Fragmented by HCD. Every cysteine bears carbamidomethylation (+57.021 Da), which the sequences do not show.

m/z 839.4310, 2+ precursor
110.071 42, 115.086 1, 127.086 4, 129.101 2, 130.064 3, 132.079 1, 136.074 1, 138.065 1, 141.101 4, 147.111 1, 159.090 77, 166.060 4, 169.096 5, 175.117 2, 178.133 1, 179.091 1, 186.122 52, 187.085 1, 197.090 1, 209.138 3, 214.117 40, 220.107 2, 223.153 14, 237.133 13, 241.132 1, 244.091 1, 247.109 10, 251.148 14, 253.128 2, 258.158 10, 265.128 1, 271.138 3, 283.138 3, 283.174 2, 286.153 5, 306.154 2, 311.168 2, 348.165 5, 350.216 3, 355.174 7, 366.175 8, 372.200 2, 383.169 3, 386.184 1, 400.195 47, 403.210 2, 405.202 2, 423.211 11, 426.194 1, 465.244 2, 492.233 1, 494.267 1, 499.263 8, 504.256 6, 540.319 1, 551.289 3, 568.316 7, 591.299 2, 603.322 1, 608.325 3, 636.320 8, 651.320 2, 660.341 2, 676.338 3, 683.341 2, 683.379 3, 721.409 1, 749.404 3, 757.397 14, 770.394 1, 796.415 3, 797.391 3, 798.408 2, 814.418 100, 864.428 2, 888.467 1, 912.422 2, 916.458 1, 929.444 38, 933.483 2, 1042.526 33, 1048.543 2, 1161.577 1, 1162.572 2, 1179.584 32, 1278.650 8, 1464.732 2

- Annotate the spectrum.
  247.109 y(2); 403.210 y(3); 504.256 y(4); 603.322 y(5); 660.341 y(6); 757.397 y(7); 814.418 y(8); 929.444 y(9); 1042.526 y(10); 1179.584 y(11); 1278.650 y(12); 1464.732 y(13); 214.117 b(2); 400.195 b(3); 499.263 b(4); 636.320 b(5); 749.404 b(6); 864.428 b(7); 386.184 y(3)-NH3; 797.391 y(8)-NH3; 912.422 y(9)-NH3; 1161.577 y(11)-H2O; 197.090 b(2)-NH3; 383.169 b(3)-NH3; 186.122 a(2); 372.200 a(3); 608.325 a(5); 721.409 a(6); 209.138 int(VH-CO); 223.153 int(HL-CO); 237.133 int(VH); 251.148 int(HL); 258.158 int(VW-CO); 286.153 int(VW); 311.168 int(GPGV); 350.216 int(VHL); 366.175 int(HLD); 423.211 int(WVH); 465.244 int(VHLD); 110.071 immonium H; 159.090 immonium W

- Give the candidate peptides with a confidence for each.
  NVWVHLDGPGVTRPM (0.99)

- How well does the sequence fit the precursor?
  Error in ppm: +1.0 (calculated m/z 839.4301).

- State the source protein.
  Coagulation factor XIII A chain (F13A1, P00488), residues 663 to 677.

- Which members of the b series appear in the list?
  b2, b3, b4, b5, b6 and b7.

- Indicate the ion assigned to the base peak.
  You are looking at y(8) at m/z 814.418, which corresponds to the last 8 residues (GPGVTRPM), charge 1+.